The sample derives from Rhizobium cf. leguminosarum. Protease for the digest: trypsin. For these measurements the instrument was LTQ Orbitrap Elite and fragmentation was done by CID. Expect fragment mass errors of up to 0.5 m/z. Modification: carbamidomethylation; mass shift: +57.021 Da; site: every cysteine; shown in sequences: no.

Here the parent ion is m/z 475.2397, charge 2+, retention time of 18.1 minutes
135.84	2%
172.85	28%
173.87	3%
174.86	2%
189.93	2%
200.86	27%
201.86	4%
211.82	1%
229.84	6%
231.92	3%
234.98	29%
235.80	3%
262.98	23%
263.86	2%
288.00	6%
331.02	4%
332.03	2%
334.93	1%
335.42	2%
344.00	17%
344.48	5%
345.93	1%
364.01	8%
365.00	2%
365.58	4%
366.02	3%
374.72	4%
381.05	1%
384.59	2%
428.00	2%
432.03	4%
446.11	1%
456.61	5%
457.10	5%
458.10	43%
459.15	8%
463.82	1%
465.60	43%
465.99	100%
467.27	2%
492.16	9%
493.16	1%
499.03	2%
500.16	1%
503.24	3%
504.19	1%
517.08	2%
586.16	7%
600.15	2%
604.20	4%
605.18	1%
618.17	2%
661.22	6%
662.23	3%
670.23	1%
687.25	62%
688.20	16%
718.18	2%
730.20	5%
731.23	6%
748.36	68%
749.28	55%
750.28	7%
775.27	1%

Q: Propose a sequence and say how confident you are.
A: YVTQPEGR
Conf.: 90%

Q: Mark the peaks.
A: 231.92 -> y2, 234.98 -> a2, 262.98 -> b2, 344.00 -> y3-NH3 or y6 2+, 364.01 -> b3, 365.00 -> b3 iso1, 458.10 -> y4, 459.15 -> y4 iso1, 465.99 -> precursor-H2O 2+, 492.16 -> b4, 493.16 -> b4 iso1, 586.16 -> y5, 687.25 -> y6, 688.20 -> y6 iso1, 718.18 -> b6

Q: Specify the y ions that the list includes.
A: y2, y4, y5 and y6.